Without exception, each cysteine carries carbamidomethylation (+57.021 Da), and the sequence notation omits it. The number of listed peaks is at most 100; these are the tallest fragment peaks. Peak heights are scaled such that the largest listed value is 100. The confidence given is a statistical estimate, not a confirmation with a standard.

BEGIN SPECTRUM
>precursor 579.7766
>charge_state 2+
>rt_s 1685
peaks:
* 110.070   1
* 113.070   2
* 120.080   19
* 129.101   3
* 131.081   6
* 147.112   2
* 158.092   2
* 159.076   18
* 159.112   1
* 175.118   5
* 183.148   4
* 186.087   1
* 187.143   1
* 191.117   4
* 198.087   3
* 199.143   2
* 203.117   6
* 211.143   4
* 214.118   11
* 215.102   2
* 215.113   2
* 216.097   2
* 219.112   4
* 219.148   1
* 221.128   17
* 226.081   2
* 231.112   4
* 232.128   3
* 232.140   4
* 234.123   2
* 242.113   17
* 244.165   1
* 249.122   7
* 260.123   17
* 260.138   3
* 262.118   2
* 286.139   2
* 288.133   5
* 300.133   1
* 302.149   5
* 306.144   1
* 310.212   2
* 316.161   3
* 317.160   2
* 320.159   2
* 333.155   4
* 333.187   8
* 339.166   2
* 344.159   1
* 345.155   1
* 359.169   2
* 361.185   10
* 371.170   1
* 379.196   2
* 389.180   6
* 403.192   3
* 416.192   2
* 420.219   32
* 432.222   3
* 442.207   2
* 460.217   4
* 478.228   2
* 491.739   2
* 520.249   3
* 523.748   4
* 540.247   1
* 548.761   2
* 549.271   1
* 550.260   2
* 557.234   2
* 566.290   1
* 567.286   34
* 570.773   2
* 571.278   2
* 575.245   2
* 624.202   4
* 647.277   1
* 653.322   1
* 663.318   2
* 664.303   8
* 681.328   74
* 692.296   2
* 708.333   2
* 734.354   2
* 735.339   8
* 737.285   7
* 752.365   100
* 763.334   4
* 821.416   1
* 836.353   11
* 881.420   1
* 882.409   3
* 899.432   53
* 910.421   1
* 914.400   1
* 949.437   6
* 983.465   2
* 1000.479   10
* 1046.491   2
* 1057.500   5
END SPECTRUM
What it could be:
#1 TGTFANFSTGR (confidence 99%)
Modifications: none
Theoretical neutral mass: 1157.5465 Da
Precursor error: -6.8 ppm
Bonds covered: 10 of 10
Precursor neutral mass: 1157.539 Da
Termini: one end was not made by the enzyme
Matched peaks: 175.12 -> y1, 232.14 -> y2, 333.19 -> y3, 420.22 -> y4, 567.29 -> y5, 681.33 -> y6, 752.37 -> y7, 899.43 -> y8, 1000.48 -> y9, 1057.50 -> y10, 159.08 -> b2, 260.12 -> b3, 478.23 -> b5, 158.09 -> y1-NH3, 215.11 -> y2-NH3, 316.16 -> y3-NH3, 403.19 -> y4-NH3, 549.27 -> y5-H2O, 550.26 -> y5-NH3, 663.32 -> y6-H2O, 664.30 -> y6-NH3, 734.35 -> y7-H2O, 735.34 -> y7-NH3, 881.42 -> y8-H2O, 882.41 -> y8-NH3, 491.74 -> y9-H2O++, 520.25 -> y10-H2O++, 242.11 -> b3-H2O, 389.18 -> b4-H2O, 460.22 -> b5-H2O, 575.25 -> b6-NH3, 131.08 -> a2, 232.13 -> a3, 570.77 -> precursor-H2O++, 186.09 -> internal-AN, 191.12 -> internal-FA-CO, 219.11 -> internal-FA, 221.13 -> internal-TF-CO, 231.11 -> internal-TF-H2O, 234.12 -> internal-NF-CO, 249.12 -> internal-TF, 262.12 -> internal-NF, 288.13 -> internal-GTF-H2O, 302.15 -> internal-TFA-H2O, 306.14 -> internal-GTF, 320.16 -> internal-TFA, 333.16 -> internal-FAN, 120.08 -> imm. F, 571.28 -> precursor-H2O++ 13C

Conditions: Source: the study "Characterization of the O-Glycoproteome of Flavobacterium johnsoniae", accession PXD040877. Sample from Flavobacterium johnsoniae UW101. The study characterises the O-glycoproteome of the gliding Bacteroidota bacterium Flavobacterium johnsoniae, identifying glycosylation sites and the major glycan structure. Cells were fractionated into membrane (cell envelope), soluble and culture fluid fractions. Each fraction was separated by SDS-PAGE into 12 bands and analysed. Recorded for this sample: strain: UW101; material: soluble fraction; extract: SDS-PAGE gel bands, trypsin digest. The peptides come from proteins digested with trypsin. The experiment used Orbitrap Fusion Lumos as its mass spectrometer.